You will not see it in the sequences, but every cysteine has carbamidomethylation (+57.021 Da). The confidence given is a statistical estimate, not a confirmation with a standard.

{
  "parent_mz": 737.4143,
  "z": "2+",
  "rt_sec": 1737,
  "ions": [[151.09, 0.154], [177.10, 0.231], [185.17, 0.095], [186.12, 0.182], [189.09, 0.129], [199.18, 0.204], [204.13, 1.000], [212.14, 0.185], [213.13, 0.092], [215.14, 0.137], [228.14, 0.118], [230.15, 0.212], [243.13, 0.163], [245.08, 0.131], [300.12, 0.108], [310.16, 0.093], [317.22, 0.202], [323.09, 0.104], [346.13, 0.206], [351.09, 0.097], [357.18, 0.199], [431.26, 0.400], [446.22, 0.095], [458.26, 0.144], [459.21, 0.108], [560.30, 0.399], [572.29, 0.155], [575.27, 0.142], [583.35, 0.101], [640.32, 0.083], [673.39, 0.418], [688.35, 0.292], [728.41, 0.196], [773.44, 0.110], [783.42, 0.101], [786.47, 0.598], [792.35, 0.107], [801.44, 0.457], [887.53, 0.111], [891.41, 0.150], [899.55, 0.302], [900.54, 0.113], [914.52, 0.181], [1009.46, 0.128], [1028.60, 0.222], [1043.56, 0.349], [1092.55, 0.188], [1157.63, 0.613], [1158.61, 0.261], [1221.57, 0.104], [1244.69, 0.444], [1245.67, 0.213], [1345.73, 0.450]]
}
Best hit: KTSEEILLENIGK
Assignment confidence: very high
Could also be: none
Modifications: none; Explained intensity: 74%; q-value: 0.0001; Neutral mass: 1472.814 Da
Peak annotations: 204.13 = y2, 317.22 = y3, 431.26 = y4, 560.30 = y5, 673.39 = y6, 786.47 = y7, 899.55 = y8, 1028.60 = y9, 1244.69 = y11, 1345.73 = y12, 230.15 = b2, 446.22 = b4, 575.27 = b5, 688.35 = b6, 801.44 = b7, 914.52 = b8, 1043.56 = b9, 1157.63 = b10, 186.12 = y2-H2O, 212.14 = b2-H2O, 213.13 = b2-NH3, 783.42 = b7-H2O, 773.44 = a7, 728.41 = p-H2O++, 189.09 = TS internal, 215.14 = EI-CO internal, 228.14 = NI internal, 243.13 = EI internal, 346.13 = SEE internal, 357.18 = LEN internal, 459.21 = SEEI internal

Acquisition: Recorded for this sample: organism: Plasmodium falciparum; strain: NF54; extract: streptavidin pull-down of biotinylated proteins; method: nanoLC-MS/MS Orbitrap Exploris 480 DDA positive mode. Protease used: trypsin. Fragmentation method: HCD.